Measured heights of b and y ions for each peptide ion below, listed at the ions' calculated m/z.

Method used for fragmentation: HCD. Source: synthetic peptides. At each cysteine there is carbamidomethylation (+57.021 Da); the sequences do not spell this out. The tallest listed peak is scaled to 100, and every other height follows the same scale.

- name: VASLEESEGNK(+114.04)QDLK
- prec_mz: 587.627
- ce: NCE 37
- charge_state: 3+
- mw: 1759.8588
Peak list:
147.11: 94 [y1]
171.11: 100 [b2]
258.14: 31 [b3]
260.20: 44 [y2]
375.22: 45 [y3]
503.28: 42 [y4]
566.78: 13 [y9^2]
745.42: 45 [y5]
859.46: 29 [y6]
916.48: 97 [y7]
1045.53: 36 [y8]
1132.56: 60 [y9]
1261.60: 35 [y10]
1390.64: 27 [y11]

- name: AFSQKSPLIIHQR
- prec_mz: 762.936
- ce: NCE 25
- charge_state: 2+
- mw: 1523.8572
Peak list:
175.12: 8 [y1]
219.11: 18 [b2]
303.18: 12 [y2]
306.14: 4 [b3]
434.20: 11 [b4]
440.24: 25 [y3]
546.34: 7 [y9^2]
553.32: 26 [y4]
562.30: 18 [b5]
610.37: 7 [y10^2]
649.33: 40 [b6]
653.88: 45 [y11^2]
666.40: 7 [y5]
675.88: 3 [b12^2]
727.42: 8 [y12^2]
876.54: 81 [y7]
963.57: 100 [y8]
972.55: 9 [b9]
1085.64: 6 [b10]
1091.67: 21 [y9]
1219.73: 3 [y10]
1222.69: 4 [b11]
1306.76: 9 [y11]
1350.75: 6 [b12]

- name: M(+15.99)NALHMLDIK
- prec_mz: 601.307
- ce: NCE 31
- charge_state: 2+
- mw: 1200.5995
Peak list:
147.11: 47 [y1]
260.20: 100 [y2]
262.09: 27 [b2]
333.12: 35 [b3]
375.22: 9 [y3]
378.71: 3 [y6^2]
446.21: 4 [b4]
470.77: 5 [y8^2]
471.71: 6 [b8^2]
488.31: 10 [y4]
527.79: 3 [y9^2]
583.27: 15 [b5]
619.35: 16 [y5]
714.31: 8 [b6]
756.41: 36 [y6]
827.39: 9 [b7]
869.49: 19 [y7]
940.53: 19 [y8]
942.42: 66 [b8]
1054.57: 6 [y9]
1055.50: 12 [b9]